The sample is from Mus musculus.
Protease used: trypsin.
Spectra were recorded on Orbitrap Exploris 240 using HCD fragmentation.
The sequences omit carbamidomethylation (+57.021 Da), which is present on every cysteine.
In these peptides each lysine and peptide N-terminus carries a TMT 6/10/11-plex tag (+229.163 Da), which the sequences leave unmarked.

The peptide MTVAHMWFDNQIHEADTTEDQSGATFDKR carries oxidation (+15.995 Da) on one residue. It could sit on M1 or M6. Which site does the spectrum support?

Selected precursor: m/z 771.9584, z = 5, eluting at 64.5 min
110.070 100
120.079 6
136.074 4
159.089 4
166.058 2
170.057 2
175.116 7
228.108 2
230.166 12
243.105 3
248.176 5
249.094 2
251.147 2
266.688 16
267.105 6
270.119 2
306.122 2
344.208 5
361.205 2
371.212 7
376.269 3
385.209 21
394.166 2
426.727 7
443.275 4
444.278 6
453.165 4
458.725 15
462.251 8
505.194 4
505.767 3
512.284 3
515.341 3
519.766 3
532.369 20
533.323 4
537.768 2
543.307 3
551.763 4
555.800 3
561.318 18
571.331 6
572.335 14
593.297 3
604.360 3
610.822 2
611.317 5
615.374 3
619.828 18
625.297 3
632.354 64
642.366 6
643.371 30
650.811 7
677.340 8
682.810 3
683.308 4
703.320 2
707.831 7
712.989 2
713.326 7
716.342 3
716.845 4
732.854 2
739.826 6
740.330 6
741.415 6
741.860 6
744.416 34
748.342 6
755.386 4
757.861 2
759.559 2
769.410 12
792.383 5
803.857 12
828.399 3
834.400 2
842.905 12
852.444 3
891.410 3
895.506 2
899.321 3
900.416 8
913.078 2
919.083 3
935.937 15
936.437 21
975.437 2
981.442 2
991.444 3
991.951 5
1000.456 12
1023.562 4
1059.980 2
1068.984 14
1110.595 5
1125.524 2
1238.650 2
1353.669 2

The site turns out to be M6: MTVAHM[Oxidation]WFDNQIHEADTTEDQSGATFDKR. Compatible with b5^2 at 385.209, b3 at 561.318 and b4 at 632.354: M6. Not compatible: M1.

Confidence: very high, 99%
Identified fragments: y1 175.116; y2 532.369; y2^2 266.688; y5 895.506; y7 1023.562; y7^2 512.284; y8 1110.595; y8^2 555.800; y9 1238.650; y9^2 619.828; y10 1353.669; y10^2 677.340; y11^2 741.860; y12^2 792.383; y13^2 842.905; y14^2 900.416; y15^2 935.937; y16^2 1000.456; y17^2 1068.984; y17^3 712.989; y18^2 1125.524; b1 361.205; b2 462.251; b3 561.318; b4 632.354; b5 769.410; b5^2 385.209; b6^2 458.725; b7^2 551.763; b8^2 625.297; b9^2 682.810; b10^2 739.826; b11^2 803.857; y2-17 515.341; y9-18^2 610.822; y9-17^2 611.317; y11-18^2 732.854; y13-17^2 834.400; y14-18^2 891.410; y16-18^2 991.444; y16-17^2 991.951; y17-18^2 1059.980; b3-18 543.307; b6-64 852.444; a3 533.323; a4 604.360; a5 741.415; NQ internal 243.105; HE-18 internal 249.094; IH internal 251.147; HE internal 267.105; HEAD internal 453.165; FDNQ internal 505.194; immonium H 110.070; immonium F 120.079; immonium W 159.089; tag ion 230.166; b9^2 M+1 683.308; b10^2 M+1 740.330; y15^2 M+1 936.437